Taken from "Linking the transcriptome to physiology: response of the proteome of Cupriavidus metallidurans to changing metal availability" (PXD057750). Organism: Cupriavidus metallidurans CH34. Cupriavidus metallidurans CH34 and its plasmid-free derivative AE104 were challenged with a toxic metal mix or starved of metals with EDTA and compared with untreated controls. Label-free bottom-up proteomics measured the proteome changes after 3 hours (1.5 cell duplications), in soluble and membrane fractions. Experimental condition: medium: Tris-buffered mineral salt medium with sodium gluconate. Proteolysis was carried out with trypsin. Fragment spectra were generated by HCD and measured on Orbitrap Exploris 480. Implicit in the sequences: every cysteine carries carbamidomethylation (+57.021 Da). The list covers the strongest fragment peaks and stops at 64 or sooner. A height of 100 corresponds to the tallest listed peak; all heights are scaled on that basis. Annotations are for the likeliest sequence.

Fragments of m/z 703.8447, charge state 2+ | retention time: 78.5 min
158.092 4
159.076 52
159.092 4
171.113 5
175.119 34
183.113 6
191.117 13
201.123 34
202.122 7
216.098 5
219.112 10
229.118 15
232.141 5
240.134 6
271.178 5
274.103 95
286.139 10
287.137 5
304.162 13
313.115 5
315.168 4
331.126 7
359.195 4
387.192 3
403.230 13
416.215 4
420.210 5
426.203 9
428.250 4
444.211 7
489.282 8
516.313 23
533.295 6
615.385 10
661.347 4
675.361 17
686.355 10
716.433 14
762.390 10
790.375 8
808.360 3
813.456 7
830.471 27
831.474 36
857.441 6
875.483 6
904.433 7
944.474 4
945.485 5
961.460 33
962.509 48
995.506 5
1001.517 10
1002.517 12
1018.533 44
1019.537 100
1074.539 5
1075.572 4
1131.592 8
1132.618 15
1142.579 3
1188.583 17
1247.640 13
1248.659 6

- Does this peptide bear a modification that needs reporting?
  None to report.

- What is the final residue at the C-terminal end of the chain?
  Arginine, written R.

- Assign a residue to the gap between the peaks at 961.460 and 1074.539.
  The two peaks differ by 113.079; this matches leucine or isoleucine (L/I), residue mass 113.084.

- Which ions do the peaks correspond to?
  y1 +R = 175.119 | y4 +TNV = 489.282 | y5 +W = 675.361 | y7 +ND = 904.433 | y8 +G = 961.460 | y9 +L = 1074.539 | y11 +GG = 1188.583 | b2 +FA = 219.112 | y1-NH3 = 158.092 | y7-NH3(2+) = 444.211 | a2 = 191.117 | immonium W = 159.092

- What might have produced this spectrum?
  FAGGLGNDWTNVR 99%
Probable second peptide in the scan: SADLGMNTVLVER (2+, m/z 702.86): b2 = 159.076 | b3 = 274.103 | y2 = 304.162 | b4 = 387.192 | y3 = 403.230 | y5 = 615.385 | y6 = 716.433